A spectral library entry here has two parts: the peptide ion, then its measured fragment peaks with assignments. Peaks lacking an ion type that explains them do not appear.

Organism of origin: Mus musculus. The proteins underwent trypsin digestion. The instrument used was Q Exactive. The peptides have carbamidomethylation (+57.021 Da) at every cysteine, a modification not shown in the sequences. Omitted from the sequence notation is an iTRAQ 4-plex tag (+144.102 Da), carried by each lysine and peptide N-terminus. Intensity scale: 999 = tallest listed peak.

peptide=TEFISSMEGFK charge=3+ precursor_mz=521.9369
m=102.06 h=72 imm(E)
m=104.05 h=164 imm(M)
m=120.08 h=213 imm(F)
m=145.11 h=126 intact tag
m=246.16 h=79 b1
m=291.21 h=999 y1
m=318.11 h=41 int(MEG)
m=375.20 h=153 b2
m=438.28 h=135 y2
m=494.27 h=114 a3
m=495.31 h=377 y3
m=606.34 h=122 y4-H2O
m=624.35 h=162 y4
m=635.35 h=167 b4
m=704.37 h=151 b5-H2O
m=722.39 h=44 b5
m=791.41 h=111 b6-H2O
m=809.42 h=35 b6
Confidence: high, 99%

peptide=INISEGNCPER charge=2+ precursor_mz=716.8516
m=112.09 h=53 imm(R-NH3)
m=133.04 h=63 imm(C(cam))
m=145.11 h=759 intact tag
m=158.09 h=148 y1-NH3
m=175.12 h=785 y1
m=199.11 h=62 int(PE-CO)
m=200.14 h=75 int(NI-CO)
m=227.10 h=132 int(PE)
m=228.13 h=66 int(NI)
m=230.20 h=193 a1
m=258.19 h=269 b1
m=287.14 h=50 y2-NH3
m=372.24 h=593 b2
m=384.19 h=578 y3-NH3
m=387.13 h=52 int(CPE)
m=388.15 h=70 int(SEGN)
m=401.21 h=281 y3
m=457.33 h=238 a3
m=485.32 h=261 b3
m=544.22 h=172 y4-NH3
m=554.34 h=122 b4-H2O
m=561.24 h=119 y4
m=572.35 h=99 b4
m=658.26 h=65 y5-NH3
m=675.29 h=55 y5
m=683.38 h=49 b5-H2O
m=732.31 h=634 y6
m=861.35 h=235 y7
m=872.46 h=54 b7
m=930.37 h=48 y8-H2O
m=931.36 h=77 y8-NH3
m=948.38 h=991 y8
m=1061.47 h=381 y9
m=1158.49 h=239 y10-NH3
m=1175.51 h=999 y10
Confidence: high, 99%

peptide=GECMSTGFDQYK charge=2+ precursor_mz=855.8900
m=120.08 h=146 imm(F)
m=133.04 h=98 imm(C(cam))
m=136.08 h=351 imm(Y)
m=145.11 h=601 intact tag
m=202.13 h=208 b1
m=244.09 h=122 int(DQ)
m=291.21 h=999 y1
m=303.18 h=226 a2
m=331.17 h=550 b2
m=454.28 h=610 y2
m=463.21 h=430 a3
m=491.20 h=877 b3
m=564.33 h=229 y3-H2O
m=565.31 h=678 y3-NH3
m=582.34 h=296 y3
m=594.25 h=256 a4
m=622.24 h=369 b4
m=691.27 h=245 b5-H2O
m=697.36 h=230 y4
m=709.28 h=265 b5
m=792.32 h=106 b6-H2O
m=849.34 h=115 b7-H2O
m=867.35 h=144 b7
m=901.46 h=249 y6
m=1002.50 h=112 y7
m=1089.53 h=200 y8
m=1129.44 h=172 b9
Confidence: high, 99%

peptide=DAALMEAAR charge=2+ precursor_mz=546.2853
m=102.06 h=53 imm(E)
m=104.05 h=67 imm(M)
m=112.09 h=67 imm(R-NH3)
m=145.11 h=418 intact tag
m=158.09 h=235 y1-NH3
m=175.12 h=999 y1
m=229.13 h=134 y2-NH3
m=246.16 h=144 y2
m=260.14 h=452 b1
m=261.09 h=69 int(ME)
m=300.17 h=76 y3-NH3
m=303.18 h=91 a2
m=317.19 h=306 y3
m=331.17 h=210 b2
m=332.13 h=92 int(MEA)
m=374.22 h=158 a3
m=402.21 h=572 b3
m=446.23 h=128 y4
m=487.30 h=118 a4
m=515.30 h=454 b4
m=577.28 h=340 y5
m=646.34 h=142 b5
m=690.36 h=330 y6
m=761.40 h=311 y7
m=775.38 h=203 b6
m=832.43 h=761 y8
m=846.42 h=56 b7
Confidence: high, 99%

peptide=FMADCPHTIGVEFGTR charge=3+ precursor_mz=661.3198
m=110.07 h=927 imm(H)
m=120.08 h=658 imm(F)
m=133.04 h=246 imm(C(cam))
m=145.11 h=677 intact tag
m=158.09 h=276 y1-NH3
m=175.12 h=999 y1
m=292.18 h=203 b1
m=423.22 h=132 b2
m=480.26 h=273 y4
m=494.26 h=219 b3
m=502.21 h=147 b7²⁺
m=543.73 h=155 b8-H2O²⁺
m=549.79 h=160 y10-H2O²⁺
m=609.28 h=686 b4
m=741.32 h=184 a5
m=765.39 h=679 y7
m=769.31 h=343 b5
m=878.47 h=538 y8
m=979.52 h=671 y9
m=1116.58 h=130 y10
Confidence: high, 99%